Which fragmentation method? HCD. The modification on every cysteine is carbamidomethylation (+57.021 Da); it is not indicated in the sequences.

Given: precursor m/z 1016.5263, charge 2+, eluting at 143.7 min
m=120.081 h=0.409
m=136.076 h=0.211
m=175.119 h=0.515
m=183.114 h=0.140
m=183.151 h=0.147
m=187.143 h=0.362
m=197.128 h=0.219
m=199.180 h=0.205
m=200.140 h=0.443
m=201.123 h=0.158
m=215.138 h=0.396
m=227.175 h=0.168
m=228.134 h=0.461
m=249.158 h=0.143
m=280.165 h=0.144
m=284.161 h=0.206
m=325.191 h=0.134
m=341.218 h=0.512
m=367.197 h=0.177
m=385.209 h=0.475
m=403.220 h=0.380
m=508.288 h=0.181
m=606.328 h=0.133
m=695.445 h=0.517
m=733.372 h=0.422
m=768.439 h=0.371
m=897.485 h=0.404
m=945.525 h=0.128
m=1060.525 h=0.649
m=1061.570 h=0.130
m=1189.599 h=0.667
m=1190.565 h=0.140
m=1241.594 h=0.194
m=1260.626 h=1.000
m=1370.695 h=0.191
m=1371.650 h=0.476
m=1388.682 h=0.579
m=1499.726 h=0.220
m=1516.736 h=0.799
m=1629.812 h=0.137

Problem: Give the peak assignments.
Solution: 175.12 y1 +R; 508.29 y4 +SFV; 768.44 y6 +FL; 897.49 y7 +E; 1189.60 y9 +EY; 1260.63 y10 +A; 1388.68 y11 +Q; 1516.74 y12 +Q; 1629.81 y13 +L; 403.22 b4; 1371.65 y11-17; 1499.73 y12-17; 284.16 b3-18; 385.21 b4-18; 183.11 int. LS-18; 187.14 int. TI-28; 197.13 int. TI-18; 201.12 int. LS; 215.14 int. TI; 120.08 immonium F; 136.08 immonium Y

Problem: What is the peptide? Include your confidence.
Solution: STITLQQAEYEFLSFVR
Est. probability: 98%

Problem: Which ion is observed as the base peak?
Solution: Ion: y10. m/z: 1260.626. Corresponds to the last 10 residues (AEYEFLSFVR), charge 1+.

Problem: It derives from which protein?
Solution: Oligoribonuclease, mitochondrial (REXO2, Q9Y3B8), residues 113 to 129.